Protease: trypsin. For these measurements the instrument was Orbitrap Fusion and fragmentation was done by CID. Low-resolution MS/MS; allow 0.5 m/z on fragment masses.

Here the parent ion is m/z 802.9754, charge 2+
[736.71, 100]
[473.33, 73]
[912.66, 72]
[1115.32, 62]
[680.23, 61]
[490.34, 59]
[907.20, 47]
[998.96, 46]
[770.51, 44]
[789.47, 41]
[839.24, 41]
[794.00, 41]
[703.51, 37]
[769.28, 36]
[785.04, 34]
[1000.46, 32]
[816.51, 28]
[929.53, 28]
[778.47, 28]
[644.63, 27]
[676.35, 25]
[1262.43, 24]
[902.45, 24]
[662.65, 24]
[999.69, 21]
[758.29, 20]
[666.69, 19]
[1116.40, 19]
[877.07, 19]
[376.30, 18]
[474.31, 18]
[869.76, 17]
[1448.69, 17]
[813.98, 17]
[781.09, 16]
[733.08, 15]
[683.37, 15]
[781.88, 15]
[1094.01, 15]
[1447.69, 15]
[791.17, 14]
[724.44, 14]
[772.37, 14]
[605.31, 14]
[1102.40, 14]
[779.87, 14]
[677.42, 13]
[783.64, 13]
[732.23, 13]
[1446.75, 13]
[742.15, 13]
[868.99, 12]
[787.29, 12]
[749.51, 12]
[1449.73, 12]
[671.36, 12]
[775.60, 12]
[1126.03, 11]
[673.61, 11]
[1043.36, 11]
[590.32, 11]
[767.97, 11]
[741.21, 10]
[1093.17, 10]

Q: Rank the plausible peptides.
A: (tmt)-IC(cam)SLILADNK(tmt) [99%]

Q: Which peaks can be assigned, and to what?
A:
376.30,y1
490.34,y2
590.32,b3
605.31,y3
676.35,y4
677.42,y4 13C
703.51,b4
772.37,y5-NH3
789.47,y5
794.00,precursor-H2O++
816.51,b5
902.45,y6
929.53,b6
1000.46,b7
1102.40,y8
1262.43,y9

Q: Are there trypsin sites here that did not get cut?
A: No, none.

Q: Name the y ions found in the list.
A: y1, y2, y3, y4, y5, y6, y8 and y9.

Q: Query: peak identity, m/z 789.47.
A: Identity of m/z 789.47: y5 - the last 5 residues (LADNK), charge 1+.